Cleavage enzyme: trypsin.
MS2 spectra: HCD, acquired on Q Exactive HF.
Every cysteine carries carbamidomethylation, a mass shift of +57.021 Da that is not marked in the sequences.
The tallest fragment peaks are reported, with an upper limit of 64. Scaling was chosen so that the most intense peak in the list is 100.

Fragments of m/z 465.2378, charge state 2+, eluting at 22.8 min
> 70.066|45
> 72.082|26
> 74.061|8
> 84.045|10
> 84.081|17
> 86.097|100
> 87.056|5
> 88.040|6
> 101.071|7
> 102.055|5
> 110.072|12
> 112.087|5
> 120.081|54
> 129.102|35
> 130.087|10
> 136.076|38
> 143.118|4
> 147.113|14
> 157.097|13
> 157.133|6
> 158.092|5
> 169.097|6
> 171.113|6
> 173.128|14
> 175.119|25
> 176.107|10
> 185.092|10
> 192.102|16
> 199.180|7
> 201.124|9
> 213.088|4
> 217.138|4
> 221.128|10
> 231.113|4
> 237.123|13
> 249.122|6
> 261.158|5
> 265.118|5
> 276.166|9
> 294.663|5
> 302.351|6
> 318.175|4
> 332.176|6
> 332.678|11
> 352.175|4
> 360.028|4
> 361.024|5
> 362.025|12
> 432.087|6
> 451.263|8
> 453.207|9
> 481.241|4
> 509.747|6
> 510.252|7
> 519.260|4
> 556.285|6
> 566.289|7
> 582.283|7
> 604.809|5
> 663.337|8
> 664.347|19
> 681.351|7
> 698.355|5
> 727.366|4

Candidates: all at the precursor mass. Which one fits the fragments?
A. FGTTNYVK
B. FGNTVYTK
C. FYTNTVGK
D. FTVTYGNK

D, i.e. FTVTYGNK. Count the b and y ions that match: 1 for A, 2 for B, 1 for C and 7 for D.

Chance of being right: 99%
Peak assignments: V immonium at 72.082, T immonium at 74.061, K-NH3 immonium at 84.081, N immonium at 87.056, F immonium at 120.081, y1-H2O at 129.102, y1-NH3 at 130.087, Y immonium at 136.076, y1 at 147.113, a2 at 221.128, b2-H2O at 231.113, b2 at 249.122, y2 at 261.158, y3 at 318.175, y6-H2O++ at 332.176, y4 at 481.241, y5 at 582.283, y6-H2O at 663.337, y6 at 681.351